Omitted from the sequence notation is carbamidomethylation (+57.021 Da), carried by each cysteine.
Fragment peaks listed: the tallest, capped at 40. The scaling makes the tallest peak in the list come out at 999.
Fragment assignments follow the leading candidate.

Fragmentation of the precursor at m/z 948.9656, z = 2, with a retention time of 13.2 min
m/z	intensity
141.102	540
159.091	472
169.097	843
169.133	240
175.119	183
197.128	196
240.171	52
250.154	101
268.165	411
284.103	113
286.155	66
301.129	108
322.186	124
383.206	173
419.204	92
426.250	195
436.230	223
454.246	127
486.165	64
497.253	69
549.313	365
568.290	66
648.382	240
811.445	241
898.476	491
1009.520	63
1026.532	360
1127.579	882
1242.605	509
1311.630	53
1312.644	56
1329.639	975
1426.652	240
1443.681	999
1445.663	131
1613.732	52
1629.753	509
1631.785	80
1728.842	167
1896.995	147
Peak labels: 141.102 -> a2; 159.091 -> immonium W; 169.097 -> b2; 169.133 -> int. PV-CO; 175.119 -> y1; 197.128 -> int. PV; 240.171 -> a3; 250.154 -> b3-H2O; 268.165 -> b3; 286.155 -> int. VW; 301.129 -> int. WN; 322.186 -> y2; 383.206 -> int. PVW; 419.204 -> y3-NH3; 426.250 -> a4; 436.230 -> y3; 454.246 -> b4; 497.253 -> int. PVWN; 549.313 -> y4; 568.290 -> b5; 648.382 -> y5; 811.445 -> y6; 898.476 -> y7; 1026.532 -> y8; 1127.579 -> y9; 1242.605 -> y10; 1311.630 -> y11-H2O; 1312.644 -> y11-H2O iso1; 1329.639 -> y11; 1426.652 -> y12-NH3; 1443.681 -> y12; 1629.753 -> y13; 1728.842 -> y14
Potential peptides: {"APVWNSDTQSYVLNFR": "99%"}
Modified residues: none
Chemical formula: C86H125N23O26
Theoretical neutral mass: 1895.9166 Da
Precursor error: +0.0 ppm
Intensity explained: 94%
Bonds covered: 14 of 15
Neutral mass: 1895.917 Da

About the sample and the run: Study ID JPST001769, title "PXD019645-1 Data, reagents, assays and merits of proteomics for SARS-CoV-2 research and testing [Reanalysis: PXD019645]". Cleaved with trypsin. What were the spectra measured on? Orbitrap Fusion Lumos.